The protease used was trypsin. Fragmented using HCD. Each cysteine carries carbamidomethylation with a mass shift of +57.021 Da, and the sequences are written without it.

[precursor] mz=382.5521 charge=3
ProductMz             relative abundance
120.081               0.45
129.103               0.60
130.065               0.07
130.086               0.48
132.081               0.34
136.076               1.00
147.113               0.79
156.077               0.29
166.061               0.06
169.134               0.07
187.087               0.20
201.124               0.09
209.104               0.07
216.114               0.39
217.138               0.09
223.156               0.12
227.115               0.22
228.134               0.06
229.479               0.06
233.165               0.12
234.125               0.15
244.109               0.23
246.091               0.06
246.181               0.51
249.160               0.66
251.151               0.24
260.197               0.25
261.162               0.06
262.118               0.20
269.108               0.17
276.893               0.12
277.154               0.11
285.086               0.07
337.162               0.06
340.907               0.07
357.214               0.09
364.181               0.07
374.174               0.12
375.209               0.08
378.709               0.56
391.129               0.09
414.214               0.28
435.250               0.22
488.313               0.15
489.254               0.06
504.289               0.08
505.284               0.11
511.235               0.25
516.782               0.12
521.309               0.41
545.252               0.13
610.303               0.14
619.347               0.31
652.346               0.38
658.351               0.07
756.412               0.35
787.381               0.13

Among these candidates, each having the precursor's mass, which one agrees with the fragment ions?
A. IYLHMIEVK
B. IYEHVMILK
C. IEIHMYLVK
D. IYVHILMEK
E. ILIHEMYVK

Option: A; peptide: IYLHMIEVK.

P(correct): 0.99
Peak identities: y1 at 147.113; y2 at 246.181; y4 at 488.313; y5 at 619.347; y6 at 756.412; y6^2 at 378.709; y7^2 at 435.250; y8^2 at 516.782; b2 at 277.154; b5 at 658.351; y1-H2O at 129.103; y1-NH3 at 130.086; y3-H2O at 357.214; a2 at 249.160; LH-CO internal at 223.156; LH internal at 251.151; HM internal at 269.108; MIE internal at 374.174; YLH internal at 414.214; HMIE internal at 511.235; YLHM internal at 545.252; imm. Y at 136.076